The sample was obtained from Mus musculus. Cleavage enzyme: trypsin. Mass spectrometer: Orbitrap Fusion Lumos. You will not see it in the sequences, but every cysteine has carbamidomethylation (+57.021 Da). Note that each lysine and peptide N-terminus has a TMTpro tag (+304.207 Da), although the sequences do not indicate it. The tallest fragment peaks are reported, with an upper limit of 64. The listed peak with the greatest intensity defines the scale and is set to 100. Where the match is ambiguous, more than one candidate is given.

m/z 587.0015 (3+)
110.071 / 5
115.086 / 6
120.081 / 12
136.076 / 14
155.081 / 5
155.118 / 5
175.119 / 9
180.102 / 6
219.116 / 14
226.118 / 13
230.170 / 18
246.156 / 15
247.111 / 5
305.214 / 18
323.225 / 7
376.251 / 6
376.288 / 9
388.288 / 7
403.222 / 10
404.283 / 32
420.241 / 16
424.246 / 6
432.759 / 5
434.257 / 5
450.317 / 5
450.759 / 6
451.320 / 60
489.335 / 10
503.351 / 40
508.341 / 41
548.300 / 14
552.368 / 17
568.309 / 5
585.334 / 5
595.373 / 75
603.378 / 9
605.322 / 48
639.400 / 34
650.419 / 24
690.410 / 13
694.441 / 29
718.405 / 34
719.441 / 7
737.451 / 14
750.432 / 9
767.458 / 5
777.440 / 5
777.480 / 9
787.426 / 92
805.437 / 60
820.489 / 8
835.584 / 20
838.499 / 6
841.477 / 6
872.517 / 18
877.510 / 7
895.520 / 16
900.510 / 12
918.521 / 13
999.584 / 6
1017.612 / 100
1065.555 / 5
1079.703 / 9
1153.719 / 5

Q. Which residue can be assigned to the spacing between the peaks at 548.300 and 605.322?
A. The peaks are 57.022 apart, matching glycine (G) with residue mass 57.021.

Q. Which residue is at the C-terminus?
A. Lysine [K].

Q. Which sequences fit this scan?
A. DQGLSIM(ox)VSGK (very strong)

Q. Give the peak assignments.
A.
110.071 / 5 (none)
115.086 / 6 (none)
120.081 / 12 (none)
136.076 / 14 (none)
155.081 / 5 (none)
155.118 / 5 (none)
175.119 / 9 (none)
180.102 / 6 (none)
219.116 / 14 (int M(ox)V-CO)
226.118 / 13 (none)
230.170 / 18 (none)
246.156 / 15 (none)
247.111 / 5 (int M(ox)V)
305.214 / 18 (intact tag)
323.225 / 7 (none)
376.251 / 6 (none)
376.288 / 9 (none)
388.288 / 7 (none)
403.222 / 10 (none)
404.283 / 32 (none)
420.241 / 16 (b1)
424.246 / 6 (none)
432.759 / 5 (none)
434.257 / 5 (none)
450.317 / 5 (none)
450.759 / 6 (none)
451.320 / 60 (y1)
489.335 / 10 (none)
503.351 / 40 (none)
508.341 / 41 (y2)
548.300 / 14 (b2)
552.368 / 17 (none)
568.309 / 5 (none)
585.334 / 5 (none)
595.373 / 75 (y3)
603.378 / 9 (none)
605.322 / 48 (b3)
639.400 / 34 (none)
650.419 / 24 (none)
690.410 / 13 (a4)
694.441 / 29 (y4)
718.405 / 34 (b4)
719.441 / 7 (none)
737.451 / 14 (none)
750.432 / 9 (none)
767.458 / 5 (none)
777.440 / 5 (a5)
777.480 / 9 (y5-CH4SO)
787.426 / 92 (b5-H2O)
805.437 / 60 (b5)
820.489 / 8 (none)
835.584 / 20 (none)
838.499 / 6 (none)
841.477 / 6 (y5)
872.517 / 18 (none)
877.510 / 7 (none)
895.520 / 16 (none)
900.510 / 12 (b6-H2O)
918.521 / 13 (b6)
999.584 / 6 (none)
1017.612 / 100 (none)
1065.555 / 5 (b7)
1079.703 / 9 (none)
1153.719 / 5 (none)

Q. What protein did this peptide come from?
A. Vigilin (Hdlbp, Q8VDJ3), residues 122 to 132.

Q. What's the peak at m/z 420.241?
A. m/z 420.241 is labelled b1, which refers to the first residue (D), charge 1+.

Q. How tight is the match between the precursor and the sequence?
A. m/z (calc) = 587.0020; error = -0.9 ppm.